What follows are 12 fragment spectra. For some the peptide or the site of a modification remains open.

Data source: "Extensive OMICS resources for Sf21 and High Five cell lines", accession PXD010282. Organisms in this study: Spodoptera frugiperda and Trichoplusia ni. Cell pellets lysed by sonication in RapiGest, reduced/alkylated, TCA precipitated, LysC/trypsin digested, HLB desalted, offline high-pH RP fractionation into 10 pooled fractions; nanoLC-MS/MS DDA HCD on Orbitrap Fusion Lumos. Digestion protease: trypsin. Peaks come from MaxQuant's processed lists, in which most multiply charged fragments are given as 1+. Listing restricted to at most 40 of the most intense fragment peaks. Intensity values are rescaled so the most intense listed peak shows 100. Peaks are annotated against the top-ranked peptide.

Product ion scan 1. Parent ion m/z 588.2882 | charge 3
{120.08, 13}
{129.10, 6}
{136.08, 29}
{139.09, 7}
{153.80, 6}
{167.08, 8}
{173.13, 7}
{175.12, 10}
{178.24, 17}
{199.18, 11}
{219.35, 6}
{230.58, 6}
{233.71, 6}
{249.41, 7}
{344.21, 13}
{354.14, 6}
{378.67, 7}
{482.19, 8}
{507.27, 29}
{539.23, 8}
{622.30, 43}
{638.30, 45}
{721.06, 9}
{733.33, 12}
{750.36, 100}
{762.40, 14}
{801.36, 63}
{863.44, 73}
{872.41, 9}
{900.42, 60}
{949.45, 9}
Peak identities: y1 +R = 175.12, y4 +NAF = 507.27, y5 +D = 622.30, y6 +Q = 750.36, y7 +L = 863.44, b3 +TN[+0.9840]H = 354.14, b4 +Q = 482.19, b5 +G = 539.23, b6 +V = 638.30, b7 +Y = 801.36, b8 +V = 900.42, y6-NH3 = 733.33, immonium F = 120.08, immonium Y = 136.08
Putative peptide: TN[+0.9840]HQGVYVLQDNAFR (prob. 95%)
Modified residues: deamidation on N2
Share of listed intensity explained: 77%

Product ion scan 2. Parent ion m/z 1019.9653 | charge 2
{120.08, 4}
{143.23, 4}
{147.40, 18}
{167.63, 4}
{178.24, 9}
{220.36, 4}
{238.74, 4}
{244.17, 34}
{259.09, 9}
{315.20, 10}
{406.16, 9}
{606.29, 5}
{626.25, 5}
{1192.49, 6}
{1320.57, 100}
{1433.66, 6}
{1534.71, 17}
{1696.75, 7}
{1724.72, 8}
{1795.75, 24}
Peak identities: y2 +PK = 244.17, y3 +A = 315.20, y12 = 1320.57, y13 +I = 1433.66, y14 +T = 1534.71, b2 +EE = 259.09, b3 +F = 406.16, b5 +VT = 606.29, b15 = 1724.72, b16 +A = 1795.75, immonium F = 120.08
Putative peptide: EEFVTIPDEDENNAVAPK plus a sodium ion in place of a proton (+21.982 Da), site not determined (prob. 40%)

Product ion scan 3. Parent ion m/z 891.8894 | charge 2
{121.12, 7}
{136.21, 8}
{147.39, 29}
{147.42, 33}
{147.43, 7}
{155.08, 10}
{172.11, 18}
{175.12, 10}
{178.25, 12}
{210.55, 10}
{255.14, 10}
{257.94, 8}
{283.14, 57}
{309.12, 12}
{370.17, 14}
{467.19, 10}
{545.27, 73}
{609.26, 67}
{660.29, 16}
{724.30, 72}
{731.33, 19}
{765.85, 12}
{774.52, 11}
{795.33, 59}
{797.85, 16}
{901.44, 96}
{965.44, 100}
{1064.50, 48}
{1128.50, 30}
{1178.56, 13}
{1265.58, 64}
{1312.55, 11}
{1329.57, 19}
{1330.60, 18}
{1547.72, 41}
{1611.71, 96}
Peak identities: y1 +R = 175.12, y5 = 609.26, y6 +N[+0.9840] = 724.30, y7 +A = 795.33, y9 +GL = 965.44, y10 +Y = 1128.50, y12 +SN = 1329.57, y15 +PGQ = 1611.71, y5-CH4SO = 545.27, y6-CH4SO = 660.29, y7-CH4SO = 731.33, y9-CH4SO = 901.44, y10-CH4SO = 1064.50, y12-CH4SO = 1265.58, y12-NH3 = 1312.55, y15-CH4SO = 1547.72, y15-NH3^2 = 797.85, b4-NH3 = 309.12, int(PG) = 155.08, int(PGQ) = 283.14, int(PGQS) = 370.17
Putative peptide: GNPGQSNYGLAN[+0.9840]SAM[+15.9949]ER (prob. 99%)
Modified residues: deamidation on N12 and oxidation on M15
Share of listed intensity explained: 82%

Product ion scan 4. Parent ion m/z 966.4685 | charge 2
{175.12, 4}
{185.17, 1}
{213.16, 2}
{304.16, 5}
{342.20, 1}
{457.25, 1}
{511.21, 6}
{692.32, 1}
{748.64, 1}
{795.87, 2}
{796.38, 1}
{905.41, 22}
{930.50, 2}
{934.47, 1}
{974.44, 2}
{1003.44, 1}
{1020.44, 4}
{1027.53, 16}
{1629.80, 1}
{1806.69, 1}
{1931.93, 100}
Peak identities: y1 +R = 175.12, y2 +E = 304.16, y6 = 692.32, y9 +GGV = 905.41, y10 +N[+0.9840] = 1020.44, y14^2 = 795.87, b2 +VL = 213.16, b3 +E = 342.20, b8 = 1027.53, a2 = 185.17, precursor = 1931.93
Putative peptide: VLEWVERN[+0.9840]GGVAGMEER (prob. 90%)
Modified residues: deamidation on N8
Share of listed intensity explained: 90%
Protein's organism: Trichoplusia ni

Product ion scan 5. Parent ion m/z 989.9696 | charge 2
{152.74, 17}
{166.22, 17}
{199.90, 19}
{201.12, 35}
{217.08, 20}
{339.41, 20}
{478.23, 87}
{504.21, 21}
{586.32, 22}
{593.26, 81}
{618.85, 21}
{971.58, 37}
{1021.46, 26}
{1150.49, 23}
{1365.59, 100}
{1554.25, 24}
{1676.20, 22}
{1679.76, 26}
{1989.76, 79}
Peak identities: y4 = 478.23, y5 +N[+0.9840] = 593.26, y9 = 1021.46, y12 +SQE = 1365.59, y15 +SNL = 1679.76, b2 +SL = 201.12, int(ES) = 217.08
Putative peptide: SLVSNLSQESQNVN[+0.9840]SESR (prob. 90%)
Modified residues: deamidation on N14
Share of listed intensity explained: 54%

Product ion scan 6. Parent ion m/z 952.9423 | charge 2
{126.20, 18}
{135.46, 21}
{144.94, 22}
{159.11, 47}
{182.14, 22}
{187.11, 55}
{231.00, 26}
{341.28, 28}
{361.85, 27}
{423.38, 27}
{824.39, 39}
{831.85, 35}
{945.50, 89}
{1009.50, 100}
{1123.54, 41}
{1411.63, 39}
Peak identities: y8 = 1009.50, y9 +N = 1123.54, b2 +SV = 187.11, a2 = 159.11
Putative peptide: SVSSQYENPENIM[+15.9949]YVK with an M+1 precursor (prob. 55%)

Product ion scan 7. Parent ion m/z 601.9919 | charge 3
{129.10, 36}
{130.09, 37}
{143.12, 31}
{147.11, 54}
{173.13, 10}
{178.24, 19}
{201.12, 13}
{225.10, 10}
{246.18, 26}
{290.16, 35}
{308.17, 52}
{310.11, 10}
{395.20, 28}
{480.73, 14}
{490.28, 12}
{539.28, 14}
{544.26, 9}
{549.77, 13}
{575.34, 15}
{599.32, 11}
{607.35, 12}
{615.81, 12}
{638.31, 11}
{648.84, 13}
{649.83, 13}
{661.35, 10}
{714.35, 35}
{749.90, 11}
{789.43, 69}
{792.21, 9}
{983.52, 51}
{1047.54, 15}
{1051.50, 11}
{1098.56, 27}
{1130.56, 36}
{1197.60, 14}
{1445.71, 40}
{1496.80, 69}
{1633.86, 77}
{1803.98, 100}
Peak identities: y1 +K = 147.11, y2 +V = 246.18, y5 +SEL = 575.34, y7 +DV = 789.43, y9 +GH = 983.52, y11 +VD = 1197.60, y12^2 +V = 648.84, y14 +SL = 1496.80, y15 +H = 1633.86, b3 +GLH = 308.17, b4 +S = 395.20, b6 +LV = 607.35, b11 = 1130.56, b14 +VSE = 1445.71, y1-H2O = 129.10, y1-NH3 = 130.09, b3-H2O = 290.16, b5-H2O = 490.28, b13-H2O^2 = 649.83, b14-H2O^2 = 714.35, a2 = 143.12, int(SL-CO) = 173.13, int(SL) = 201.12, int(HS) = 225.10, int(DGH) = 310.11
Putative peptide: GLHSLVVDGHDVSELVK (prob. 99%)
Modified residues: none
Share of listed intensity explained: 74%
Cleavage: one end was not made by the enzyme

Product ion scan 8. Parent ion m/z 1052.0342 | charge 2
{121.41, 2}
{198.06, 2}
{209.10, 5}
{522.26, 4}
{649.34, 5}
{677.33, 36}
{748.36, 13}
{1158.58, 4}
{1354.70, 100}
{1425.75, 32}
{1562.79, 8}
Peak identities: y12 = 1425.75, b5 = 677.33, b6 +A = 748.36, b11 = 1354.70, a5 = 649.34
Putative peptide: VWYLDASYISRM[+15.9949]NGRVR with an M+1 precursor (prob. 60%)

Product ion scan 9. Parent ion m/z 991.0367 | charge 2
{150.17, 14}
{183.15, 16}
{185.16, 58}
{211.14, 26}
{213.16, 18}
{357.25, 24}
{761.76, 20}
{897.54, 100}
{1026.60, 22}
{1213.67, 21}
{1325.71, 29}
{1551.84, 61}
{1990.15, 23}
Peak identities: y3 +PLK = 357.25, y8 = 897.54, y9 +E = 1026.60, y13 = 1551.84, b2 +VI = 213.16, a2 = 185.16, int(PL-CO) = 183.15, int(PL) = 211.14
Putative peptide: VITDPLEWEPSLKDPLK with an M+1 precursor (prob. 90%)
Modified residues: none
Share of listed intensity explained: 75%

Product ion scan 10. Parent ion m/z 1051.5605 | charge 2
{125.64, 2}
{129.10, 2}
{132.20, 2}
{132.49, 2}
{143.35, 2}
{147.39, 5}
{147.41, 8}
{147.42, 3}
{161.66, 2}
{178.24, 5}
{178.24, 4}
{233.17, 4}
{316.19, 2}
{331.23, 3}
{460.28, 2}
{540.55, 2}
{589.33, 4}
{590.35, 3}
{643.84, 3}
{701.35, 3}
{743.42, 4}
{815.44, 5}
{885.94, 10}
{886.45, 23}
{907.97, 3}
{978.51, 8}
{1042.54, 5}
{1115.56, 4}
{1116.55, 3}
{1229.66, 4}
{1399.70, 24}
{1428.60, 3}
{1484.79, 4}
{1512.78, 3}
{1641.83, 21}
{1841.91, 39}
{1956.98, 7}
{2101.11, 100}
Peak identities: y3 +ALK = 331.23, y4 +E = 460.28, y11^2 = 643.84, b7 = 815.44, b8 +Y = 978.51, b9 +H = 1115.56, b12 +LGN = 1399.70, b13 +I = 1512.78, b14 +E = 1641.83, b15^2 +E = 885.94, b16 +A = 1841.91, y1-H2O = 129.10, a2 = 233.17, precursor-NH3^2 = 1042.54, precursor = 2101.11, b15^2 13C = 886.45
Putative peptide: FITARPEYHLGNIEEALK with an M+1 precursor (prob. 90%)
Modified residues: none
Share of listed intensity explained: 77%
Protein's organism: Trichoplusia ni

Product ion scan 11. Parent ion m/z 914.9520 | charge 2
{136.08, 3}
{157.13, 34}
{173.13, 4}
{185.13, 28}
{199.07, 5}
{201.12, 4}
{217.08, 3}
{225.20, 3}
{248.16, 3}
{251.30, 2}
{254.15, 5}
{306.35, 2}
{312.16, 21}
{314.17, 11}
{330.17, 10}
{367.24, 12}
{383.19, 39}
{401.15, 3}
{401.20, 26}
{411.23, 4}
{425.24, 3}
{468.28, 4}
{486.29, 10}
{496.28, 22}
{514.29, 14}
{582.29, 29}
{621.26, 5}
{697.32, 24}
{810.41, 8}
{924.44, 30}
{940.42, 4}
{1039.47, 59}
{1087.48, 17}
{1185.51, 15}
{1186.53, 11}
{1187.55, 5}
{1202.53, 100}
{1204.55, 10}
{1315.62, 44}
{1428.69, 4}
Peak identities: y2 +TK = 248.16, y3 +Y = 411.23, y5 +GN = 582.29, y6 +D = 697.32, y7 +I = 810.41, y8 +N = 924.44, y9 +N[+0.9840] = 1039.47, y10 +Y = 1202.53, y11 +I = 1315.62, y12 +L = 1428.69, b2 +AI = 185.13, b3 +E = 314.17, b4 +S = 401.20, b5 +L = 514.29, y10-NH3 = 1185.51, b4-H2O = 383.19, b5-H2O = 496.28, a2 = 157.13, int(SL-CO) = 173.13, int(ES-H2O) = 199.07, int(SL) = 201.12, int(ES) = 217.08, int(IES-H2O) = 312.16, int(IES) = 330.17, immonium Y = 136.08
Putative peptide: AIESLIYN[+0.9840]NIDGNYTK (prob. 90%); else AIESLIYNN[+0.9840]IDGNYTK (prob. 5%)
The site of the modification is ambiguous.
Modified residues: deamidation on N8
Share of listed intensity explained: 85%

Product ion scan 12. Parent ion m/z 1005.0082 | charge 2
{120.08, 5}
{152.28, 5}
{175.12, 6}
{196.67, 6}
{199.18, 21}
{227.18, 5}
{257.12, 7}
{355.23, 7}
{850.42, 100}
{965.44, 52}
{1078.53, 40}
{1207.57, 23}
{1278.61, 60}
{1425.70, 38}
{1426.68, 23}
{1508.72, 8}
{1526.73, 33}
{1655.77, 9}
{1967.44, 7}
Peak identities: y1 +R = 175.12, y8 = 850.42, y9 +N[+0.9840] = 965.44, y10 +L = 1078.53, y11 +E = 1207.57, y12 +A = 1278.61, y14 +TF = 1526.73, b2 +LL = 227.18, b3 +Q = 355.23, y14-H2O = 1508.72, a2 = 199.18, int(QQ) = 257.12, immonium F = 120.08
Putative peptide: LLQQTFAELN[+0.9840]SAFAGQNR (prob. 98%)
Modified residues: deamidation on N10
Share of listed intensity explained: 81%